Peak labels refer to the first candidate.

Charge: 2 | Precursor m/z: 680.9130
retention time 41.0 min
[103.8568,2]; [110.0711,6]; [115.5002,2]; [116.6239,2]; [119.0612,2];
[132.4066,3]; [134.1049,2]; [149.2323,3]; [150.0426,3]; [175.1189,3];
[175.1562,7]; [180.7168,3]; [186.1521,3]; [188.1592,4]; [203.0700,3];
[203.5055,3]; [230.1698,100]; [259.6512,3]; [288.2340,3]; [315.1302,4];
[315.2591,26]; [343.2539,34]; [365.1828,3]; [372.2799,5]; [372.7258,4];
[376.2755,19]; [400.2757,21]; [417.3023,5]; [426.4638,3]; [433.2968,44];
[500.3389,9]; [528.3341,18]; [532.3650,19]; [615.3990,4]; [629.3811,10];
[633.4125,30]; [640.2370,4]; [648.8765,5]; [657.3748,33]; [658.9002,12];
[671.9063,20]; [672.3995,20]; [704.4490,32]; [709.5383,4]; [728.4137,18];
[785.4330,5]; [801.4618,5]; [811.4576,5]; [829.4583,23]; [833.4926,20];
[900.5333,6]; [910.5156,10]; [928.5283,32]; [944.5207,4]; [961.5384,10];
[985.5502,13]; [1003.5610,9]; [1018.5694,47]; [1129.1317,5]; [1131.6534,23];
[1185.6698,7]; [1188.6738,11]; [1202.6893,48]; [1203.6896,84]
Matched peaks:
376.2755 y1 +K[TMT6plex]
433.2968 y2 +G
532.3650 y3 +V
633.4125 y4 +T
704.4490 y5 +A
833.4926 y6 +E
1018.5694 y8 +GQ
343.2539 b1 +[TMT6plex]-L
400.2757 b2 +G
528.3341 b3 +Q
657.3748 b4 +E
728.4137 b5 +A
829.4583 b6 +T
928.5283 b7 +V
985.5502 b8 +G
615.3990 y4-18
944.5207 y7-17
811.4576 b6-18
910.5156 b7-18
315.2591 a1
372.2799 a2
500.3389 a3
629.3811 a4
801.4618 a6
900.5333 a7
671.9063 parent-18^2+
672.3995 parent-17^2+
315.1302 int. GQE
230.1698 intact tag
Matches:
1. [TMT6plex]-LGQEATVGK[TMT6plex] | 0.99
PTMs: a TMT 6/10/11-plex tag on the N-terminus and a TMT 6/10/11-plex tag on K9
Calculated monoisotopic mass: 1359.8128 Da
Cleavages seen: 8 of 8
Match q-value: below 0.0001
Species: Felis catus
Measured neutral mass: 1359.811 Da

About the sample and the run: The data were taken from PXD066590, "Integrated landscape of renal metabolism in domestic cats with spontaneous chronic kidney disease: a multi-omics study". The biological source of the sample is Felis catus. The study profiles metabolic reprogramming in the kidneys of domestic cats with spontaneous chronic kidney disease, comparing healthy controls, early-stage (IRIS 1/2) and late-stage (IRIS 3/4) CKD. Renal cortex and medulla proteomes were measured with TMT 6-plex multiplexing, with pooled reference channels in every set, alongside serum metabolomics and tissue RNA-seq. The sample: material: kidney cortex. The digesting enzyme was trypsin. Note that the instrument was Orbitrap Fusion Lumos.